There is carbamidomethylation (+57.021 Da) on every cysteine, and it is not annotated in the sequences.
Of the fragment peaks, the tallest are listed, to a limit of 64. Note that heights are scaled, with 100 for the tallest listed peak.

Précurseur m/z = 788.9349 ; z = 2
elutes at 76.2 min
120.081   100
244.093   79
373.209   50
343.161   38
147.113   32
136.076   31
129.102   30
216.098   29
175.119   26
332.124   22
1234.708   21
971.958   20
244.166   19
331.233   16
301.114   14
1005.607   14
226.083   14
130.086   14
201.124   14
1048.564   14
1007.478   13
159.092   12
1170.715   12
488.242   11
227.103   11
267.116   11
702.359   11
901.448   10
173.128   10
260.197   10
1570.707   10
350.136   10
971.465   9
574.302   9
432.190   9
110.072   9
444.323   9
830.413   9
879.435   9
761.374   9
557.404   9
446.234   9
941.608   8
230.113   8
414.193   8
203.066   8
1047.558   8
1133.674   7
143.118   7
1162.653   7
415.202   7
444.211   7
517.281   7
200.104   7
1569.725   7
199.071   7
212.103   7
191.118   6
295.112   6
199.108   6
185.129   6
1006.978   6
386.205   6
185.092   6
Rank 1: NEVTQTM[Oxidation]SILLALK - almost certain, 99%
PTMs: oxidation on M7
Elemental formula: C68H121N17O23S
Matched intensity: 36%
Bonds covered: 9 of 13
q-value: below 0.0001
Source protein: Proteasome activator PA28 C-terminal domain-containing protein (Esi_0638_0004, D7G5E6)
Protein positions: 72-85
Organism: Ectocarpus siliculosus
Precursor neutral mass: 1575.855 Da
Order taken from the database: N1-E2, T6-I9
Peak assignments: y1-H2O 129.102, y1-NH3 130.086, y1 147.113, a2 216.098, b2-H2O 226.083, b2 244.093, y2 260.197, y3 331.233, b3 343.161, b4 444.211, y4 444.323, y5 557.404, y9-CH4SO 941.608, y9 1005.607, y10 1133.674, y11-CH4SO 1170.715, y11 1234.708

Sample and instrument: Biological source: Ectocarpus siliculosus. Sample details: strain: Ec32; material: histones from isolated nuclei; extract: acid-extracted histones, SDS-PAGE gel band, protease digest. The protein sample was treated with trypsin for digestion. Recorded with HCD fragmentation (instrument: Q Exactive HF-X).